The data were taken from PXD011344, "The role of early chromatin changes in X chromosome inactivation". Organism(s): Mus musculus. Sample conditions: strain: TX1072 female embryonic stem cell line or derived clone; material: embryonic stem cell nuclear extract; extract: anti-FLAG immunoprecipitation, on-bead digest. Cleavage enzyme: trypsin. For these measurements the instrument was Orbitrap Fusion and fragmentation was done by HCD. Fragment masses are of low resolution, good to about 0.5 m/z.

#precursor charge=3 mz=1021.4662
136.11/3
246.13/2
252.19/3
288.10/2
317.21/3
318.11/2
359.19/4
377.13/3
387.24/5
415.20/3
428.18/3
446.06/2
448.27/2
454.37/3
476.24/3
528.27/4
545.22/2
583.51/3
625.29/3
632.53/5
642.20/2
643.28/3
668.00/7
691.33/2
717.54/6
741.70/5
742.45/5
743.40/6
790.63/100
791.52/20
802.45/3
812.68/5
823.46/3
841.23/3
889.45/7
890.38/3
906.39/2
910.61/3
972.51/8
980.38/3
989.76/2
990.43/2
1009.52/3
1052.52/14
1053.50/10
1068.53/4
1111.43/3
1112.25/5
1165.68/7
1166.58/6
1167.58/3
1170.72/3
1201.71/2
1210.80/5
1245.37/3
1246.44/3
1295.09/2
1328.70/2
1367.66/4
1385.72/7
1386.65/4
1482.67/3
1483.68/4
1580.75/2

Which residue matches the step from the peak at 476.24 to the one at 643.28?
For a gap of 167.04, the match is serine (S) with phosphorylation, with residue mass 167.00.

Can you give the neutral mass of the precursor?
Subtract 1.00728 from the m/z and multiply the result by 3: 3061.377 Da.

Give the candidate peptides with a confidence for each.
1) MSSAVS[Phospho]PTPDITSEPPGYIYSSNFHAVK, highly likely, 95%

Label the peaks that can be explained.
136.11 (immonium Y), 246.13 (y2), 288.10 (b3-H2O), 317.21 (y3), 359.19 (b4-H2O), 377.13 (b4), 448.27 (a5), 454.37 (y4), 476.24 (b5), 545.22 (b6-H3PO4), 625.29 (b6-H2O), 643.28 (b6), 743.40 (b8-H3PO4), 790.63 (y14++ or b16-H3PO4++), 802.45 (y7), 823.46 (b8-H2O), 1052.52 (y9), 1068.53 (b11-H3PO4), 1165.68 (y10), 1210.80 (y22++), 1245.37 (y23-H3PO4++), 1328.70 (y11), 1367.66 (y12-H2O), 1483.68 (b14), 1580.75 (b15)

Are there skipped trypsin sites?
No site was missed.

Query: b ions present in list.
b4, b5, b6, b14 and b15.